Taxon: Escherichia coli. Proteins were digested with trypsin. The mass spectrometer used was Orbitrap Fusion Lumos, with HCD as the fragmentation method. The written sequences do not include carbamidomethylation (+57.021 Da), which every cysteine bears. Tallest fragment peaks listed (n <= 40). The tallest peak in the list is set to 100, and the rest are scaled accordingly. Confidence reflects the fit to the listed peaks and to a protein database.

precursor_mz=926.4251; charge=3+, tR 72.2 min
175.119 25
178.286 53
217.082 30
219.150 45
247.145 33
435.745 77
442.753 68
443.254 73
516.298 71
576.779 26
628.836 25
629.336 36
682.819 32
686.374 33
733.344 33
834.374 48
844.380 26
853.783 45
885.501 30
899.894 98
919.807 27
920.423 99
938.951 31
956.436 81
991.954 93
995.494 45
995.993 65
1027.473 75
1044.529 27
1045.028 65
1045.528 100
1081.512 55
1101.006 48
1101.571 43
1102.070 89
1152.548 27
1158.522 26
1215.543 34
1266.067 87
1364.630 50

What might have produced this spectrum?
VFTNDFAALMSDTPDAPESHDPLMR
Estimated probability: 0.99

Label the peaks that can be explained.
175.119 -> y1 | 217.082 -> int DT | 219.150 -> a2 | 247.145 -> b2 | 516.298 -> y4 | 576.779 -> y10^2 | 682.819 -> y12^2 | 733.344 -> y13^2 | 834.374 -> y15^2 | 844.380 -> y23^3 | 899.894 -> y16^2 | 920.423 -> parent-18^3 | 956.436 -> y17^2 | 991.954 -> y18^2 | 1027.473 -> y19^2 | 1081.512 -> y9 | 1101.006 -> y20^2 | 1152.548 -> y10 | 1158.522 -> y21^2 | 1215.543 -> y22^2 | 1266.067 -> y23^2 | 1364.630 -> y12